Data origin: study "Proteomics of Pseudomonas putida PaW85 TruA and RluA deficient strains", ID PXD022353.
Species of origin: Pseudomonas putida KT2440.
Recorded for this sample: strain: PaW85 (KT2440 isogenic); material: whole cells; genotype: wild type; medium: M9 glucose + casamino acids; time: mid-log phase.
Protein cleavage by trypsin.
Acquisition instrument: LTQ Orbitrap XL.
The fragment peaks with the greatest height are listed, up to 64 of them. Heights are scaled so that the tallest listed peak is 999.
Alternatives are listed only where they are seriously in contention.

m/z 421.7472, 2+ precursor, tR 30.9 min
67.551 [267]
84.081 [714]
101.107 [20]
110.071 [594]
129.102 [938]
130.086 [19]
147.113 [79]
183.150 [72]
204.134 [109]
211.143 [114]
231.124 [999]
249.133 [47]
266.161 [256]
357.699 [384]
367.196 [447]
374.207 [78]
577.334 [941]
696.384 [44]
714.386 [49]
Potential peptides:
#1 KHPIYGK | 99%
Mods: none
Elemental formula: C40H63N11O9
Calculated monoisotopic mass: 841.4810 Da
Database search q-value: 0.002
Protein match: Small ribosomal subunit protein uS17 (rpsQ, Q88QM6)
Position in protein: 33-39
Taxon: Pseudomonas putida
Observed mass: 841.480 Da
Peptide ends: one end was not made by the enzyme
Order not shown by the fragments: P3-I4
Ions assigned:
84.081 immonium K-NH3
101.107 a1+
110.071 immonium H
129.102 y1-H2O+
130.086 y1-NH3+
147.113 y1+
183.150 internal PI-CO
204.134 y2+
211.143 internal PI
249.133 b2-NH3+
266.161 b2+
357.699 y6++
367.196 y3+
374.207 internal PIY
577.334 y5+
696.384 b6+
714.386 y6+